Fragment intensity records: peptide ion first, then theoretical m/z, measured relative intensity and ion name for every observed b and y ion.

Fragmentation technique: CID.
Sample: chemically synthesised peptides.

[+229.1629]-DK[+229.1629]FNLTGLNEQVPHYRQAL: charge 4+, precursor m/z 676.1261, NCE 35
244.153 1 y4 2+
345.197 4 b1
351.731 1 b2 2+
394.214 13 y6 2+
414.219 1 y10 3+
425.265 3 b3 2+
442.741 18 y7 2+
482.287 15 b4 2+
487.299 6 y4
492.275 1 y8 2+
538.829 9 b5 2+
556.304 3 y9 2+
580.313 4 y15 3+
589.353 13 b6 2+
617.863 37 b7 2+
618.327 30 y16 3+
650.362 18 y5
674.405 2 b8 2+
684.714 7 b14 3+
731.427 26 b9 2+
739.069 3 b15 3+
762.900 1 y13 2+
786.436 2 y18 3+
787.421 14 y6
791.102 8 b16 3+
795.948 26 b10 2+
813.423 2 y14 2+
833.788 4 b17 3+
849.523 5 b3
857.468 4 b18 3+
859.978 62 b11 2+
884.474 100 y7
909.512 63 b12 2+
983.542 6 y8
1076.651 1 b5
1111.601 1 y9

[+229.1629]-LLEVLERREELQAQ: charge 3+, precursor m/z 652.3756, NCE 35
218.114 4 y2
343.254 13 b1
346.172 2 y3
456.338 14 b2
459.256 3 y4
515.275 42 y8 2+
541.842 10 b7 2+
579.797 100 y9 2+
585.381 55 b3
588.299 11 y5
619.893 19 b8 2+
636.339 19 y10 2+
684.449 28 b4
685.873 81 y11 2+
717.341 3 y6
748.935 25 b10 2+
750.394 10 y12 2+
797.533 47 b5
805.477 14 b11 2+
806.936 12 y13 2+
869.507 14 b12 2+
873.442 8 y7
905.025 23 b13 2+
926.576 26 b6
1029.544 1 y8
1158.586 2 y9

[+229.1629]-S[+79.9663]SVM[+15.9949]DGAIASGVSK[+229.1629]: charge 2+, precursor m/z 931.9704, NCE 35
376.276 31 y1
397.169 7 b1
445.779 1 y7 2+
463.308 22 y2
509.808 1 y9 2+
562.376 4 y3
583.269 5 b3
619.398 15 y4
640.840 2 y11 2+
690.374 3 y12 2+
706.430 23 y5
730.304 7 b4
733.890 5 y13 2+
777.467 39 y6
845.331 53 b5
890.551 59 y7
902.353 28 b6
961.588 6 y8
973.390 11 b7
1018.609 100 y9
1086.474 17 b8
1133.636 13 y10
1157.511 7 b9
1244.543 3 b10
1280.672 8 y11
1301.565 3 b11
1379.740 2 y12
1400.633 5 b12
1466.772 11 y13
1487.665 5 b13

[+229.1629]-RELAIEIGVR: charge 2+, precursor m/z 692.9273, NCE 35
331.209 2 y3
343.713 2 y6 2+
386.271 17 b1
406.763 2 b5 2+
444.293 100 y4
471.285 15 b6 2+
515.314 7 b2
527.827 4 b7 2+
556.337 35 b8 2+
573.336 3 y5
605.871 22 b9 2+
628.398 3 b3
686.420 6 y6
699.435 3 b4
757.457 5 y7
812.519 10 b5
870.541 17 y8
941.562 81 b6
999.583 30 y9
1054.646 5 b7
1111.667 6 b8
1210.736 31 b9

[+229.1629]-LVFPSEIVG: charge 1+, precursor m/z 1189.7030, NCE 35
343.254 7 b1
442.323 37 b2
589.391 83 b3
601.319 6 y6
686.444 3 b4
748.388 10 y7
773.476 10 b5
847.456 2 y8
902.518 90 b6
1015.603 100 b7
1114.671 96 b8

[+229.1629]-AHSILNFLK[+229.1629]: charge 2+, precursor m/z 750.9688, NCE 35
301.207 28 b1
375.739 6 y4 2+
376.276 100 y1
432.281 5 y5 2+
433.258 8 b6 2+
438.266 38 b2
488.823 4 y6 2+
489.360 79 y2
506.793 3 b7 2+
525.298 44 b3
563.335 1 b8 2+
600.869 33 y8 2+
636.428 49 y3
638.382 93 b4
863.555 79 y5
865.509 32 b6
976.639 39 y6
1012.578 33 b7
1063.671 58 y7
1125.662 37 b8
1200.730 43 y8

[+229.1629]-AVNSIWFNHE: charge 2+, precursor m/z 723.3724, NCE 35
285.119 20 y2
301.207 7 b1
399.162 13 y3
400.276 6 b2
514.319 7 b3
546.231 15 y4
573.272 2 y9 2+
601.351 15 b4
649.846 100 b9 2+
732.310 11 y5
845.394 2 y6
900.514 51 b6
932.426 3 y7
1046.469 5 y8
1047.583 44 b7
1145.537 6 y9
1161.625 62 b8

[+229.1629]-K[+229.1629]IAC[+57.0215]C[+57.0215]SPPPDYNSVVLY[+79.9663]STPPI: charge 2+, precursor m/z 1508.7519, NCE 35
587.428 8 b1
700.512 5 b2
771.549 12 b3
870.401 8 y7
874.449 6 b11 2+
931.580 16 b4
969.469 13 y8
974.987 13 b13 2+
1024.521 41 b14 2+
1074.055 74 b15 2+
1091.611 13 b5
1130.597 14 b16 2+
1178.643 100 b6
1252.112 57 b17 2+
1269.613 2 y11
1275.695 10 b7
1295.628 16 b18 2+
1346.152 21 b19 2+
1372.748 4 b8
1394.678 5 b20 2+
1432.676 6 y12
1469.801 2 b9
1584.828 73 b10
1644.756 2 y14
1741.808 4 y15
1747.891 10 b11
1838.861 20 y16
1861.934 5 b12
1925.893 1 y17
1948.966 1 b13

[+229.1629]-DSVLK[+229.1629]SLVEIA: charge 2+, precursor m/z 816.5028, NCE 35
345.197 4 b1
432.229 2 b2
501.323 5 b5 2+
531.298 3 b3
544.334 9 y5
600.892 22 y9 2+
644.382 3 b4
650.916 33 b8 2+
715.437 100 b9 2+
771.979 45 b10 2+
988.624 3 y7
1001.640 2 b5
1101.708 2 y8
1200.776 2 y9
1201.756 1 b7
1287.808 4 y10
1300.824 2 b8

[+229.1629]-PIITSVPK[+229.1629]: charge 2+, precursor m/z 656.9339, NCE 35
376.276 9 y1
440.307 31 b2
473.328 100 y2
553.391 31 b3
572.397 8 y3
659.429 7 y4
741.471 18 b5
760.477 32 y5
840.539 22 b6
873.561 18 y6
986.645 3 y7